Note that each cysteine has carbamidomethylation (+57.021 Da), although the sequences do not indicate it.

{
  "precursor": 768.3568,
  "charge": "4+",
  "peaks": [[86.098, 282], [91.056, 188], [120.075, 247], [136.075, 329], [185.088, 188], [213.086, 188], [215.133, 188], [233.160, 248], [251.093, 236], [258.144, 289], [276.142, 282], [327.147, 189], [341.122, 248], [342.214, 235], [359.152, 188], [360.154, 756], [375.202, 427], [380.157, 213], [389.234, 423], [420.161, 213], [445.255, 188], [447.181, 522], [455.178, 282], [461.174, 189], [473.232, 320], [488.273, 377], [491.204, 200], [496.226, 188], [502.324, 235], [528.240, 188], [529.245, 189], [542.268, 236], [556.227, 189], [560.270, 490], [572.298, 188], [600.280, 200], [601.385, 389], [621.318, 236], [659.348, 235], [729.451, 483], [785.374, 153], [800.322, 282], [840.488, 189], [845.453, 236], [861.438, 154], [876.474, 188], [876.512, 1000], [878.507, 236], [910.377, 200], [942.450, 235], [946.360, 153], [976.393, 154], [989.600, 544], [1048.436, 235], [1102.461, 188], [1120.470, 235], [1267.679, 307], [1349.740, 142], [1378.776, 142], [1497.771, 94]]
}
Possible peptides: {"SPFDIVGSSDNPDQNTEDYLFQVILEK": "high"}
Molecular formula: C136H204N32O49 | Calculated mass: 3069.4455 Da | Share of listed intensity explained: 49% | Backbone bonds with an ion: 12 of 26 | Protein: Protein kinase C iota type (PRKCI, P41743) | Position in protein: 451-477 | Taxon: Homo sapiens | Neutral mass: 3069.398 Da | Order not shown by the fragments: S1-P2, F3-D4, G7-N15, T16-E17, D18-Y19, L25-K27
Fragment annotation: Imm-L/I (86.098), Imm-Y (136.075), b2 (185.088), y2-H2O (258.144), int. PFD (360.154), int. FQV (375.202), y3 (389.234), b4 (447.181), y4 (502.324), b5-H2O (542.268), int. PDQNT (556.227), b5 (560.270), y5 (601.385), b6 (659.348), y6 (729.451), b8-H2O (785.374), y14-H2O²⁺ (861.438), y7 (876.512), y8 (989.600), b11-NH3 (1102.461), y10 (1267.679), y12 (1497.771)

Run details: Source species: Homo sapiens. Protein cleavage by trypsin. Instrument for these spectra: TripleTOF 5600.